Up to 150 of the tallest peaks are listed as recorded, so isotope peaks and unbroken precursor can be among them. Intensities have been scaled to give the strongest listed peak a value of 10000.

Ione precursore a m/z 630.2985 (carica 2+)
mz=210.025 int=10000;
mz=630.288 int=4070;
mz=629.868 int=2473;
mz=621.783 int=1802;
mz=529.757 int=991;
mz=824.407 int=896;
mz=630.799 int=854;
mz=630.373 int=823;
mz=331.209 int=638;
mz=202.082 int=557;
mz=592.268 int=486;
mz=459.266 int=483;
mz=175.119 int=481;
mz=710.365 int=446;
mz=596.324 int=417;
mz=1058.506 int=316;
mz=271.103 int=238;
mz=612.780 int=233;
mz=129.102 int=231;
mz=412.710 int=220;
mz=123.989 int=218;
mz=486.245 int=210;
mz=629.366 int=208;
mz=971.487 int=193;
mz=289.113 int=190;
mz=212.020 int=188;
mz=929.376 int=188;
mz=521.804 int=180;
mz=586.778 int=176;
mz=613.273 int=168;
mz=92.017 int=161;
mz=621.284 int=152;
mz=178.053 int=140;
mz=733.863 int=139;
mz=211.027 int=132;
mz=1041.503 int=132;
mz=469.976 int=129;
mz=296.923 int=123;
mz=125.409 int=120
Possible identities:
  SNSFNNHQGVR	high, 99%
Mods: none | Error: +1.7 ppm | Share of listed intensity explained: 29% | Bond coverage: 9 of 10 | Protein: Zinc finger protein 776 (ZNF776, Q68DI1) | Location: 248-258 | Taxon: Homo sapiens | Residues whose order the peaks leave open: G9-V10
Fragment assignments: 175.119 -> y1, 202.082 -> b2, 271.103 -> b3-H2O, 289.113 -> b3, 331.209 -> y3, 412.710 -> y7^2, 459.266 -> y4, 486.245 -> y8^2, 529.757 -> y9^2, 586.778 -> y10^2, 596.324 -> y5, 621.284 -> precursor-H2O^2, 621.783 -> precursor-NH3^2, 710.365 -> y6, 824.407 -> y7, 929.376 -> b8, 971.487 -> y8, 1058.506 -> y9

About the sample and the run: Sample organism: Homo sapiens. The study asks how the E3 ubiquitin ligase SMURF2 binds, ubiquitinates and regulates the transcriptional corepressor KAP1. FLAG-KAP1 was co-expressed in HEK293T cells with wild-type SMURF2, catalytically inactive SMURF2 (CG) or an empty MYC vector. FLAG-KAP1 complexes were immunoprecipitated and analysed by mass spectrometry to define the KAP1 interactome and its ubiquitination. Sample details: strain: HEK293T; material: cells; genotype: FLAG-KAP1 overexpression. Digestion: trypsin. Precursors were fragmented using HCD; instrument: Q Exactive.